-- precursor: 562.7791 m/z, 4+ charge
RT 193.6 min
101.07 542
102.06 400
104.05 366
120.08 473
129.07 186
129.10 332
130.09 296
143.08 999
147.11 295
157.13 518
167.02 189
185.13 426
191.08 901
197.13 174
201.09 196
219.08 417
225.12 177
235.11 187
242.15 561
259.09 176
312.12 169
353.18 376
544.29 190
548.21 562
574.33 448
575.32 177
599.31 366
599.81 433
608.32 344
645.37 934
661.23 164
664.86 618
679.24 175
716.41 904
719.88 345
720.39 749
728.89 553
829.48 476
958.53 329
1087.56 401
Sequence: SMEAEMIQLQEELAAAERAK
Estimated probability: 0.99
Mods: none
Formula: C93H158N26O34S2
Monoisotopic mass: 2247.0875 Da
Intensity explained: 87%
Protein: Myosin-9 (MYH9, P35579)
Taxon: Homo sapiens
Measured neutral mass: 2247.087 Da
Peak assignments:
  101.07 imm. Q
  102.06 imm. E
  104.05 imm. M
  129.10 y1-H2O
  130.09 y1-NH3
  143.08 int(AA)
  147.11 y1
  157.13 int(LA-CO)
  185.13 int(LA)
  191.08 a2
  201.09 int(EA)
  219.08 b2
  242.15 int(IQ)
  259.09 int(EE)
  544.29 y10 2+
  548.21 b5
  574.33 y5
  599.31 y11-H2O 2+
  599.81 y11-NH3 2+
  608.32 y11 2+
  645.37 y6
  661.23 b6-H2O
  664.86 y12 2+
  679.24 b6
  716.41 y7
  719.88 y13-H2O 2+
  720.39 y13-NH3 2+
  728.89 y13 2+
  829.48 y8
  958.53 y9
  1087.56 y10

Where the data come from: The material is from Homo sapiens. Sample details: method: Q Exactive, LC-MS/MS. For digestion, trypsin was used. MS/MS fragmentation: HCD.